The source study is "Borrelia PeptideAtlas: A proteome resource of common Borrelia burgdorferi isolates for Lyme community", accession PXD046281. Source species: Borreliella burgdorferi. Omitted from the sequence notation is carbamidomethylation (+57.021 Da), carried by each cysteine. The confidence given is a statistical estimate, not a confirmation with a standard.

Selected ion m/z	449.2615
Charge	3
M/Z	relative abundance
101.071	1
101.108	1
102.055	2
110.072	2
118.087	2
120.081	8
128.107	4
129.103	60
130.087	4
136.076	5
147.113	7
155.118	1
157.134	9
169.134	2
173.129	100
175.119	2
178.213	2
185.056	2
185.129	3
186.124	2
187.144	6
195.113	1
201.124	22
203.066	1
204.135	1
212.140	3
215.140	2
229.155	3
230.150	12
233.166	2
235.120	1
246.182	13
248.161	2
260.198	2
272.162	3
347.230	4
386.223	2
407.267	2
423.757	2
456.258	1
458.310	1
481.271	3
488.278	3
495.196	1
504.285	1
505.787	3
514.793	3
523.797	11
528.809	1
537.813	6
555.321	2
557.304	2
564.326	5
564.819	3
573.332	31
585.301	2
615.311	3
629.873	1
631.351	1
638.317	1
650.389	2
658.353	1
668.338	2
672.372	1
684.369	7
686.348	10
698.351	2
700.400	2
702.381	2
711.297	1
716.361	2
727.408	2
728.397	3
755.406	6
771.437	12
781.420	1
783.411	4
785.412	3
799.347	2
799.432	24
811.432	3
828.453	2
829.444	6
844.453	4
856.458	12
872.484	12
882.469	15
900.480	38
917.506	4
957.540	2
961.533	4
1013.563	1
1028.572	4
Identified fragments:
147.113  y1+ +K
246.182  y2+ +V
347.230  y3+ +T
917.506  y8+
573.332  y10++ +N[Deamidated]L
201.124  b2+ +IS
771.437  b7+
386.223  b7++
129.103  y1-H2O+
130.087  y1-NH3+
229.155  y2-NH3+
900.480  y8-NH3+
1013.563  y9-NH3+
564.326  y10-H2O++
564.819  y10-NH3++
173.129  a2+
185.056  int(SN[Deamidated]-H2O)
203.066  int(SN[Deamidated])
101.108  Imm-K
Best hit: ISN[Deamidated]LDVKIDTVK (prob. 0.65) or ISNLDVKIDTVK selected as M+1 (prob. 0.25)
Either deamidation, or the instrument picked a heavier isotope.
Neutral mass: 1344.763 Da